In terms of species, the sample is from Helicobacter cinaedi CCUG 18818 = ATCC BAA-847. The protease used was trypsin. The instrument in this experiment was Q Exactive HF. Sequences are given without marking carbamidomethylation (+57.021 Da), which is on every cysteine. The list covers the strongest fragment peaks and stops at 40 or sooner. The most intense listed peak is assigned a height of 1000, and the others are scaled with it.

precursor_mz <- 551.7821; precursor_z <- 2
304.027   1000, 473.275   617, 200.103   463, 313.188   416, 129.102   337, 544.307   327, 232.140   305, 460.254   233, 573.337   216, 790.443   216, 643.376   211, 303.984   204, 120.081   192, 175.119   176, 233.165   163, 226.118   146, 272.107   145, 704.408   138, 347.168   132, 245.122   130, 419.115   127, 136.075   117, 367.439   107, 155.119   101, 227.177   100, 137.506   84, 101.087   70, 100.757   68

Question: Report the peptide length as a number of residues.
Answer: 10 amino acid residues.

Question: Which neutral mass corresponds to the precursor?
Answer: Computed: 1101.550 Da. Method: (m/z − 1.00728) × 2.

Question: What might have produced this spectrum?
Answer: (pyro)-QALSM(ox)IIDGR (firm, 99%)

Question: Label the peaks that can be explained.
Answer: y2 = 232.140, y4 = 460.254, y5 = 573.337, y1 = 175.119, y3 = 347.168